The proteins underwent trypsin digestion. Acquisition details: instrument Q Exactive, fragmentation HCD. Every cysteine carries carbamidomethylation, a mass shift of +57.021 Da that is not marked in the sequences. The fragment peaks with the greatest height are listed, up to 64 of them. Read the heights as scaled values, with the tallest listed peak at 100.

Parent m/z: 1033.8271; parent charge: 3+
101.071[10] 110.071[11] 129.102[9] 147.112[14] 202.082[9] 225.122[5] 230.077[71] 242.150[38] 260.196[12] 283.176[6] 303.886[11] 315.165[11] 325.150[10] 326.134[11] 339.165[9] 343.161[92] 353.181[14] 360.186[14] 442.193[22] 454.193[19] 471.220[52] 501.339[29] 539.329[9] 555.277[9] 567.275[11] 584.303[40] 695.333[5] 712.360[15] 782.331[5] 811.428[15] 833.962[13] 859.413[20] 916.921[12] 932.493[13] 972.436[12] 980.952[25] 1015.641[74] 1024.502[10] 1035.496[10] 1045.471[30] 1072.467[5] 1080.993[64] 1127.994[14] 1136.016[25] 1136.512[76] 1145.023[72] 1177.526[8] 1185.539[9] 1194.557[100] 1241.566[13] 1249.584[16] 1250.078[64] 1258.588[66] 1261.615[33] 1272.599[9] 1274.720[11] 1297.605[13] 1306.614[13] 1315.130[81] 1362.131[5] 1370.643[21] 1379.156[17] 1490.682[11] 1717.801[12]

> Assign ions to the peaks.
immonium Q = 101.07 | y1-H2O = 129.10 | y1 = 147.11 | a2 = 202.08 | b2 = 230.08 | int. LQ = 242.15 | y2 = 260.20 | a3 = 315.17 | b3-H2O = 325.15 | b3-NH3 = 326.13 | b3 = 343.16 | b4-NH3 = 454.19 | b4 = 471.22 | y4 = 501.34 | b5-NH3 = 567.28 | b5 = 584.30 | b6-NH3 = 695.33 | b6 = 712.36 | b7 = 811.43 | y14++ = 859.41 | y15++ = 916.92 | y7 = 932.49 | y16-NH3++ = 972.44 | y16++ = 980.95 | y17++ = 1045.47 | y18++ = 1080.99 | y19-H2O++ = 1136.02 | y19-NH3++ = 1136.51 | y19++ = 1145.02 | y20-H2O++ = 1185.54 | y20++ = 1194.56 | y21-H2O++ = 1249.58 | y21-NH3++ = 1250.08 | y21++ = 1258.59 | y10 = 1261.62 | y22-NH3++ = 1306.61 | y22++ = 1315.13 | y23-NH3++ = 1370.64 | y23++ = 1379.16 | y12 = 1490.68 | y14 = 1717.80

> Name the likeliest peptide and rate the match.
NDLQLQVQAEQDNLNDAEERCDQLIK
Posterior probability: 99%
Runners-up: none close

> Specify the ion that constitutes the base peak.
m/z 1194.557 is labelled y20++, which refers to the last 20 residues (VQAEQDNLNDAEERCDQLIK), charge 2+.

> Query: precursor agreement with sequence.
Compared with the calculated m/z (1033.8264), the error amounts to +0.6 ppm.

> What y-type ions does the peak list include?
y1, y2, y4, y7, y10, y12, y14, y15, y16, y17, y18, y19, y20, y21, y22 and y23.

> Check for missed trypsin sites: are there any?
1 left uncut: after R20.